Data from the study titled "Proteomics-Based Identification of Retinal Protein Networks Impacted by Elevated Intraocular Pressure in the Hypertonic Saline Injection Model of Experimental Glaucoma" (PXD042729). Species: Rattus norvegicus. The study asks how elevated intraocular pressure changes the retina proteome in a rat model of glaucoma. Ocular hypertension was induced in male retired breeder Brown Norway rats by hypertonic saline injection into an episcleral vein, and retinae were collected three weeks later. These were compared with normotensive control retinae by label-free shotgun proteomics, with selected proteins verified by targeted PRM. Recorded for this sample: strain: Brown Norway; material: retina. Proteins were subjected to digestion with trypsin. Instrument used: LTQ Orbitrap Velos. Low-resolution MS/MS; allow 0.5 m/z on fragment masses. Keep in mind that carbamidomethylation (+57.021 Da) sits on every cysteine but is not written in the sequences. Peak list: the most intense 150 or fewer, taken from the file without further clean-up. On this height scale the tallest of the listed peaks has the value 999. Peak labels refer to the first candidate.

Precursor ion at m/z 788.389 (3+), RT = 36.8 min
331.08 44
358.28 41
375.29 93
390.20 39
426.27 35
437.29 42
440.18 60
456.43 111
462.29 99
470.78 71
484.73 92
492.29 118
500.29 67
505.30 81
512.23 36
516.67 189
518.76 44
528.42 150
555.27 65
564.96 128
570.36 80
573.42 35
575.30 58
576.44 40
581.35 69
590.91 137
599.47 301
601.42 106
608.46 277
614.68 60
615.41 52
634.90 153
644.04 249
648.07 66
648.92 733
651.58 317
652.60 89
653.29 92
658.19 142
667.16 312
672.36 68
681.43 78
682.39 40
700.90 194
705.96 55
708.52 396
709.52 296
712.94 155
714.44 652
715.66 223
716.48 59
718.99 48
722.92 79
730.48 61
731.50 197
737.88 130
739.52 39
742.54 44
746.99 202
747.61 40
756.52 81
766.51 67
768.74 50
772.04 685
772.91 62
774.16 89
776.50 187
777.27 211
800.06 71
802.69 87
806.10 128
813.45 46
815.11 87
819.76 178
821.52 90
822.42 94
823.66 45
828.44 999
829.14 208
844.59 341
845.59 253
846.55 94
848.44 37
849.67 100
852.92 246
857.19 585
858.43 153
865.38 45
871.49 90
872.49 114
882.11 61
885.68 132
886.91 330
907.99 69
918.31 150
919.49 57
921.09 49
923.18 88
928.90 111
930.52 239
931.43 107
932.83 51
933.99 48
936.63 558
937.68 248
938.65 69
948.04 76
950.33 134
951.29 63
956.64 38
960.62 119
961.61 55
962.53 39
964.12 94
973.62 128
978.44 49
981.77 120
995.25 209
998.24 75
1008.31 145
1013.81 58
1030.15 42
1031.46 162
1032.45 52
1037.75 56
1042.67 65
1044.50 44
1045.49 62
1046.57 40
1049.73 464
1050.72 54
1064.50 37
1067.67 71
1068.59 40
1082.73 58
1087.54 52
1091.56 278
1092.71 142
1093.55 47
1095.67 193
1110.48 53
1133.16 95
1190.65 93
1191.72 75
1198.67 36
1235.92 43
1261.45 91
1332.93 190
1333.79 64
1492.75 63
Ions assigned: 828.44 is b14++; 648.92 is b11-H2O++; 772.04 is b13++; 714.44 is b12++; 857.19 is b15++; 936.63 is y8; 1049.73 is y9; 708.52 is y6; 651.58 is y5; 667.16 is y12++; 599.47 is b10-H2O++; 608.46 is b10++; 937.68 is y8 13C; 930.52 is b16++; 995.25 is b17++; 746.99 is y13++; 1332.93 is y12; 819.76 is b14-H2O++; 1031.46 is b8; 658.19 is b11++ or y12-H2O++; 564.96 is b9++; 375.29 is y3; 871.49 is b7; 821.52 is y7; 652.60 is y5 13C; 570.36 is b4; 1333.79 is y12 13C; 1492.75 is y13; 1050.72 is y9 13C; 1032.45 is b8 13C; 742.54 is b6; 1235.92 is y11
Top hit: RHEFTAECPSVLDLGFETVR (confidence 0.99)
Modifications: only the fixed ones
Molecular formula: C103H159N29O33S
Calculated mass: 2362.1376 Da
Intensity explained: 44%
Cleavages seen: 13 of 19
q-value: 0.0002
Protein match: Beta-crystallin A4 (Cryba4, P56374)
Location: 26-45
Taxon: Rattus norvegicus